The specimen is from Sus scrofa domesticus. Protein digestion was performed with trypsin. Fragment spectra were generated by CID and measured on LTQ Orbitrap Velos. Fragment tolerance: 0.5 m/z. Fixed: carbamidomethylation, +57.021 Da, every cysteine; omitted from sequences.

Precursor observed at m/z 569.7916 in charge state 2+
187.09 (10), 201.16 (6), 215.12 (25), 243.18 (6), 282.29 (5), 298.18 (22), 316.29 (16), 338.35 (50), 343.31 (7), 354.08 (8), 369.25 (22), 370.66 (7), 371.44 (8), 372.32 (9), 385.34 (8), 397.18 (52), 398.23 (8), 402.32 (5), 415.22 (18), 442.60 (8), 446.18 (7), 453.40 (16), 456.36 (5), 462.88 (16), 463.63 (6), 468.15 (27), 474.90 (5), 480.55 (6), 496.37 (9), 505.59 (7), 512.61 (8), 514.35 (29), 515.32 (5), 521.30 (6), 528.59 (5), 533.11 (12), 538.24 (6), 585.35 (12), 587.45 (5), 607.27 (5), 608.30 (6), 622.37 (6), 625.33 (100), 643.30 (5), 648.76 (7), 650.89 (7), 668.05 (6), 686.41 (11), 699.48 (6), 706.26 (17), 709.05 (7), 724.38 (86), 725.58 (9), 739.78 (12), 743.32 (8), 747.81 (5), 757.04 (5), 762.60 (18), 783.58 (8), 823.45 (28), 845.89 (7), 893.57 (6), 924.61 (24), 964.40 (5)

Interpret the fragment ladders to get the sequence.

The uncharged mass of the precursor at m/z 569.7916 (2+) is 1137.569 Da.

Reading the y ions from the C-terminus, with water plus a proton (19.018) as the start:
y2 338.35: +319.33 = possibly R + Y
y 625.33: +286.98 = possibly M + R, or T + W
y 724.38: +99.05 = V
y 823.45: +99.07 = V
y 924.61: +101.16 = T
The whole peptide (MH+) lies 213.97 above the last y ion, matching possibly D + V, or L/I + T

b series | from N-terminus | start H+ (1.007):
b2 215.12: +214.11 = possibly D + V, or L/I + T
b3 316.29: +101.17 = T
b4 415.22: +98.93 = V
b5 514.35: +99.13 = V
b6 585.35: +71.00 = A
b7 686.41: +101.06 = T
b9 964.40: +277.99 = possibly D + Y, or F + M, or M + M(+15.99)
Interval from the last b ion to the full peptide (MH+ less H2O): 156.17 = R

b 686.41 plus y 338.35 differs from the neutral mass plus two protons by 114.82 = D
b 964.40 plus y 338.35 differs from the neutral mass plus two protons by 163.17 = Y

So far the sequence reads [214.11]TVVATDYR, with masses in place of the unread parts.

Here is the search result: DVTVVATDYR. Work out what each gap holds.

DV weighs 214.095, for the gap of 214.11.
The peptide's calculated mass is 1137.567 Da.

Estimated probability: 0.99
Explained peaks:
y2 +YR 338.35
y5 +ATD 625.33
y6 +V 724.38
y7 +V 823.45
y8 +T 924.61
y8^2 462.88
b2 +DV 215.12
b3 +T 316.29
b4 +V 415.22
b5 +V 514.35
b6 +A 585.35
b7 +T 686.41
b9 +DY 964.40
y5-18 607.27
y5-17 608.30
b3-18 298.18
b4-18 397.18
b5-18 496.37
a2 187.09
b5+i 515.32
y6+i 725.58